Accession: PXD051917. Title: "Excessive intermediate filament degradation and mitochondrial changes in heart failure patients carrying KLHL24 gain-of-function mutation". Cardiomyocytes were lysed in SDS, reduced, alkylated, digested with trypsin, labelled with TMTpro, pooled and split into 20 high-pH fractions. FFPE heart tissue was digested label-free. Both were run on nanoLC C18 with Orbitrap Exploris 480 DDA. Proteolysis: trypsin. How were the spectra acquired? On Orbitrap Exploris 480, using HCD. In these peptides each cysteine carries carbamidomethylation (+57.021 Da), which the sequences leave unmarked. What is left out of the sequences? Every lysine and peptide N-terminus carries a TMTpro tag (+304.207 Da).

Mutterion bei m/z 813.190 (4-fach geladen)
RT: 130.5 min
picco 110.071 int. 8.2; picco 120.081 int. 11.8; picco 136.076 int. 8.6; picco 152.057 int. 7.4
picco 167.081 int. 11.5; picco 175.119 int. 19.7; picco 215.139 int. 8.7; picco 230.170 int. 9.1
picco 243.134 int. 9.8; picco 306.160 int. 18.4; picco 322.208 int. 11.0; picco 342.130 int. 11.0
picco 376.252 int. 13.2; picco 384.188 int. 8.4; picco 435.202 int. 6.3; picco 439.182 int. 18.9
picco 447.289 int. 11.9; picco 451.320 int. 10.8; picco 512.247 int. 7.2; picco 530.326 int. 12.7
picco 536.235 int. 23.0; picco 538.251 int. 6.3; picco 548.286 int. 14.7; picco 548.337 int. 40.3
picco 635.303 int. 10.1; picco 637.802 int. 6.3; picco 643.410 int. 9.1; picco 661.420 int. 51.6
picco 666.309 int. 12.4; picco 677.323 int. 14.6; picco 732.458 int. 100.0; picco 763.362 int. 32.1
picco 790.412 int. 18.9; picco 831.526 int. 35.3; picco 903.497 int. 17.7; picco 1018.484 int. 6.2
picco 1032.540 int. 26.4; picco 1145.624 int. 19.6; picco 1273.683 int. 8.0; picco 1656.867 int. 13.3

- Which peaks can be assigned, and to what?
  y1 = 175.119; y2 = 306.160; y3 = 435.202; y4 = 548.286; y5 = 677.323; y6 = 790.412; y7 = 903.497; y8 = 1032.540; y9 = 1145.624; y10 = 1273.683; y14 = 1656.867; b1 = 376.252; b2 = 447.289; b3 = 548.337; b4 = 661.420; b5 = 732.458; b6 = 831.526; b3-H2O = 530.326; b4-H2O = 643.410; TL internal = 215.139; LE internal = 243.134; PED internal = 342.130; QPSA internal = 384.188; PPED internal = 439.182; PSAQQ internal = 512.247; PPPED internal = 536.235; PPEDV internal = 538.251; PPPEDV internal = 635.303; PPEDVQ internal = 666.309

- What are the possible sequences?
  AATLAVPPPEDVQPSAQQLELLELEMR
P(correct): 99%

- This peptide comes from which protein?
  Caspase activity and apoptosis inhibitor 1 (CAAP1, Q9H8G2), residues 318 to 344.